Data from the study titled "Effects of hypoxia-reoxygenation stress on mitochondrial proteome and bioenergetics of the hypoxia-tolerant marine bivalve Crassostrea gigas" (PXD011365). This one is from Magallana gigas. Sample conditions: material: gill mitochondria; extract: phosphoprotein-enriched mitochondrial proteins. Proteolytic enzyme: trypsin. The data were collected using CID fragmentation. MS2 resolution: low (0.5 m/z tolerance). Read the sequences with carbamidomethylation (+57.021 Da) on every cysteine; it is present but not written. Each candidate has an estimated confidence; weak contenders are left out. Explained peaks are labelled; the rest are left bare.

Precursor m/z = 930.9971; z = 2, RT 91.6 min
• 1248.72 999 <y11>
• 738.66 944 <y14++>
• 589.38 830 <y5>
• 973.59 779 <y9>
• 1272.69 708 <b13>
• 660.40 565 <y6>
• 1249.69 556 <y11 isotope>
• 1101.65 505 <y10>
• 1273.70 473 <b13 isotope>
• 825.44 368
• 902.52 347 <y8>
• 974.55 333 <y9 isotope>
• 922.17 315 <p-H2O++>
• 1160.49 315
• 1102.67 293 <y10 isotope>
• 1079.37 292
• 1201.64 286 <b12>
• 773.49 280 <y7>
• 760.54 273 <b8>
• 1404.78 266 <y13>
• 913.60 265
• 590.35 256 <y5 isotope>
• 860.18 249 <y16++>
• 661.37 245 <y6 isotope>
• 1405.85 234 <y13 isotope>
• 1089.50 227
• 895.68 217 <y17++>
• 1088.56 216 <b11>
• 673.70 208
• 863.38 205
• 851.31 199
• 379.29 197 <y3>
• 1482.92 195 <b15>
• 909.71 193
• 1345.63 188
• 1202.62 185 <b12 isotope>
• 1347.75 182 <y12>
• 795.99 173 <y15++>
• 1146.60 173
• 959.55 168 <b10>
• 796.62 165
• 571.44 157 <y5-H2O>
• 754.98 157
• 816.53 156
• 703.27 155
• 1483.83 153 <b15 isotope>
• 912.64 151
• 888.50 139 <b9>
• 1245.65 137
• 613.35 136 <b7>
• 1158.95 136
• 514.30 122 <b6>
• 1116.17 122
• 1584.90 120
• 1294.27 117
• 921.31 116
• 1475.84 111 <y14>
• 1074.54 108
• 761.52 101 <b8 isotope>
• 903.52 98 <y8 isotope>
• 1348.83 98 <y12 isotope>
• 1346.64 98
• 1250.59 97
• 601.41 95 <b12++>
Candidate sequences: {"AAQDAGVFKAEIAPITMK": "99%"}
Modifications: none | Share of listed intensity explained: 74% | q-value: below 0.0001 | Measured neutral mass: 1859.980 Da | Order not fixed by the main ion series: P14-I15, T16-K18